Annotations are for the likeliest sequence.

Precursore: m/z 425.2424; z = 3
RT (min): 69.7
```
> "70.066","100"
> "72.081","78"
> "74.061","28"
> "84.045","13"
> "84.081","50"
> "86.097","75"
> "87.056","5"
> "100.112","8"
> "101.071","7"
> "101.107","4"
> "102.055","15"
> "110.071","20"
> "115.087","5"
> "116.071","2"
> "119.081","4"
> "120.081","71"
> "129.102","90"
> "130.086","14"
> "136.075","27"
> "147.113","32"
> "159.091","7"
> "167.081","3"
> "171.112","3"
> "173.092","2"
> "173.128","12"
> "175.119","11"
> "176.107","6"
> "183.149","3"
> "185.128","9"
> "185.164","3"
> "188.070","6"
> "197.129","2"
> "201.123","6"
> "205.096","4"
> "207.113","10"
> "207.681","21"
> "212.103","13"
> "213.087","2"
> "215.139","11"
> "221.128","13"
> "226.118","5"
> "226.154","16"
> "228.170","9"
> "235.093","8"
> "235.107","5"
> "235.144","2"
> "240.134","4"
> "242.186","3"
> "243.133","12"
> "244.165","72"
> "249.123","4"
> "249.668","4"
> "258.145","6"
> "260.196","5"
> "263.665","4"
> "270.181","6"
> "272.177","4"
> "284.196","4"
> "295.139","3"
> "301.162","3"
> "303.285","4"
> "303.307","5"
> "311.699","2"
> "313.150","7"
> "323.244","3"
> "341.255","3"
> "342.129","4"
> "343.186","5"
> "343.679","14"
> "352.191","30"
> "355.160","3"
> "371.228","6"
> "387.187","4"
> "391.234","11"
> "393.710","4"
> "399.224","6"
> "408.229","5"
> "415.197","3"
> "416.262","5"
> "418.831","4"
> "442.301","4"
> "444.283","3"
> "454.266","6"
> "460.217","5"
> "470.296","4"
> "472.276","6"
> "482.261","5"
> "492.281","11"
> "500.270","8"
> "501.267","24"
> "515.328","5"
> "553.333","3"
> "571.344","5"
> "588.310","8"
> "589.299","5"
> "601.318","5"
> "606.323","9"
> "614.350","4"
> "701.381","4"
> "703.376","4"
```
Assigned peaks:
147.113: y1 +K
74.061: y1++
244.165: y2 +P
391.234: y3 +F
492.281: y4 +T
606.323: y5 +N
703.376: y6 +P
352.191: y6++
228.170: b2 +VK
341.255: b3 +L
470.296: b4 +E
571.344: b5 +T
129.102: y1-H2O
130.086: y1-NH3
226.154: y2-H2O
588.310: y5-H2O
589.299: y5-NH3
343.186: y6-H2O++
343.679: y6-NH3++
393.710: y7-H2O++
323.244: b3-H2O
553.333: b5-H2O
442.301: a4
212.103: int(PN)
215.139: int(LE-CO)
221.128: int(TF-CO)
242.186: int(KL)
243.133: int(LE)
249.123: int(TF)
295.139: int(TPN-H2O)
313.150: int(TPN)
371.228: int(KLE)
460.217: int(PNTF)
472.276: int(KLET)
70.066: imm(P)
72.081: imm(V)
84.045: imm(E-H2O)
84.081: imm(K-NH3)
86.097: imm(L/I)
87.056: imm(N)
101.107: imm(K)
102.055: imm(E)
120.081: imm(F)
Best match: VKLETPNTFPK [near certain]
PTMs: none
Calculated mass: 1272.7078 Da
Error: -1.9 ppm
Bonds covered: 9 of 10
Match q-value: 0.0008
Order not shown by the fragments: V1-K2

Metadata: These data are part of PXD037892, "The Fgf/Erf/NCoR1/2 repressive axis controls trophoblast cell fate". Sample from Mus musculus. The sample: strain: TSGFP trophoblast stem cell line; material: trophoblast stem cells; genotype: Tbl1x-3xFlag overexpression; treatment: PD0325901; dose: 3 µM; extract: anti-FLAG co-immunoprecipitation of nuclear extract, on-bead digest; method: Q Exactive HF. The protein sample was treated with trypsin for digestion. Precursors were fragmented using HCD.